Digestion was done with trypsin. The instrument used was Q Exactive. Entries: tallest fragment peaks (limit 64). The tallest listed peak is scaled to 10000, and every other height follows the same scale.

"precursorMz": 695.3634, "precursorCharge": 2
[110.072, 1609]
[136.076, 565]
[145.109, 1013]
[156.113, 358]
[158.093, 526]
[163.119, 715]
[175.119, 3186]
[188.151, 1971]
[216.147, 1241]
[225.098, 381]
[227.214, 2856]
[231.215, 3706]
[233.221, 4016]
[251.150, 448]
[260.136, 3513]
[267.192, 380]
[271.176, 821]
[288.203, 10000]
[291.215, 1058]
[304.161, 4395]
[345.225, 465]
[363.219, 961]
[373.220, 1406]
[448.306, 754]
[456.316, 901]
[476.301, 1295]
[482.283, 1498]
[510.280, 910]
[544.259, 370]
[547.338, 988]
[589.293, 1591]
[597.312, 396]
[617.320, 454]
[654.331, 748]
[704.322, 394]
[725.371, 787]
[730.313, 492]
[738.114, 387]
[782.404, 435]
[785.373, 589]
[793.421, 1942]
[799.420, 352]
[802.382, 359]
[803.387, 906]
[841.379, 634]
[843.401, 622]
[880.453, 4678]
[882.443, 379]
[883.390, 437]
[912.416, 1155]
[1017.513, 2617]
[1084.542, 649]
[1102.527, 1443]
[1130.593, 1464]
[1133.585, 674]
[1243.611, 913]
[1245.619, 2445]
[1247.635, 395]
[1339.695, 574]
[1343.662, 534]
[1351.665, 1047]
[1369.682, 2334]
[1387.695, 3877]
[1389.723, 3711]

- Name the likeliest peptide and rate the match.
  1. [iTRAQ4plex]-DLHSGAYVDIR, 99%

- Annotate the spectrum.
  288.203 → y2
880.453 → y8
1389.723 → precursor
260.136 → b1
175.119 → y1
1017.513 → y9
793.421 → y7
110.072 → imm H
482.283 → a3
1130.593 → y10
1102.527 → b9
373.220 → b2
145.109 → tag ion
510.280 → b3
271.176 → y2-NH3
725.371 → b6
654.331 → b5
136.076 → imm Y
158.093 → y1-NH3
345.225 → a2
251.150 → int(LH)
597.312 → b4
225.098 → int(HS)